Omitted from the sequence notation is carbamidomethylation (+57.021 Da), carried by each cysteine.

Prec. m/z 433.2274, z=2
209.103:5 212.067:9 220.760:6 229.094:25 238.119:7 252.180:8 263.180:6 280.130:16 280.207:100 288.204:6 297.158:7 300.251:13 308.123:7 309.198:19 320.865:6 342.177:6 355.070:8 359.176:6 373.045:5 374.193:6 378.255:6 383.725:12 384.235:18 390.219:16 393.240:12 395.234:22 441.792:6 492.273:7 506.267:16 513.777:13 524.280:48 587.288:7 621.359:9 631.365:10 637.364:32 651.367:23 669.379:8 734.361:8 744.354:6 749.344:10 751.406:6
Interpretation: NNIEDVR(+6)
Probability: 99%
Modifications: a heavy SILAC label on R7
Chemical formula: C28[13C]6H58N12O14
Theoretical neutral mass: 864.4397 Da
Precursor error: +0.7 ppm
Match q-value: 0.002
Source protein: Cyclin-G-associated kinase (GAK, O14976)
Position in protein: 433-439
Order taken from the database: V6-R7
Labelled peaks:
280.21 y2
395.23 y3
524.28 y4
637.36 y5
751.41 y6
229.09 b2
342.18 b3
263.18 y2-17
506.27 y4-18
212.07 b2-17

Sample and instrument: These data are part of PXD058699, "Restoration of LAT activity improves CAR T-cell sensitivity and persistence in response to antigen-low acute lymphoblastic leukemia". Species sampled: Homo sapiens. Sample conditions: strain: Jurkat (CD22BBz CAR clone) co-incubated with NALM6; material: cells; time: 15 min co-incubation; extract: phosphopeptides (TiO2 and Fe-NTA enrichment); fraction: high pH fraction 5. The sample was digested using trypsin. MS instrument: Q Exactive HF-X | fragmentation: HCD.